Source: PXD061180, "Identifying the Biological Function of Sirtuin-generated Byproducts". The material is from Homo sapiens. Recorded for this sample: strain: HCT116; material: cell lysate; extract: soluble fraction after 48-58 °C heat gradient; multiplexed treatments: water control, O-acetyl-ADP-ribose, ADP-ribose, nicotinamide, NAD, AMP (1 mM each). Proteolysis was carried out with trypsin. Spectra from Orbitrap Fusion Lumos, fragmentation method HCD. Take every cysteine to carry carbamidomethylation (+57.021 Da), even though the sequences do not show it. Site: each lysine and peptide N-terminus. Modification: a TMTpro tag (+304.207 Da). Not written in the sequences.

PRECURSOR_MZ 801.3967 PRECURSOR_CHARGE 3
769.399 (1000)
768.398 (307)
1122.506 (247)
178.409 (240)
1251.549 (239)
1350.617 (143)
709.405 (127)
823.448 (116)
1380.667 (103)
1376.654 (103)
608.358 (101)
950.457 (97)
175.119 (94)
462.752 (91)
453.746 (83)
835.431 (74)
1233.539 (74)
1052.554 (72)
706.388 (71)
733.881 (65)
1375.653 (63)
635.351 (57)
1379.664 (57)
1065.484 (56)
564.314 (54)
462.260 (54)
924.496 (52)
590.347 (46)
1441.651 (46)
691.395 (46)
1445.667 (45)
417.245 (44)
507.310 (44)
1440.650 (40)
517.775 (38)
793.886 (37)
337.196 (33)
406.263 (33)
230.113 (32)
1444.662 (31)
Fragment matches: y1 at 175.12 | y3 at 417.25 | y4 at 564.31 | y5 at 635.35 | y6 at 706.39 | y7 at 835.43 | y8 at 950.46 | y9 at 1065.48 | y10 at 1122.51 | y11 at 1251.55 | y12 at 1350.62 | b1 at 406.26 | b2 at 507.31 | b3 at 608.36 | b4 at 709.41 | b5 at 823.45 | b6 at 924.50 | b7 at 1052.55 | y11-H2O at 1233.54 | b3-H2O at 590.35 | b4-H2O at 691.40 | internal-TQ at 230.11
Proposed peptide: TTTTNTQVEGDDEAAFLER
Est. probability: 99%
Formula: C94[13C]7H161N25[15N]2O40; Theoretical neutral mass: 2401.1570 Da; Error: +4.7 ppm; Explained intensity: 44%; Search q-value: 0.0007; Source protein: Caldesmon (CALD1, Q05682); Residues: 81-99; Order not shown by the fragments: L17-E18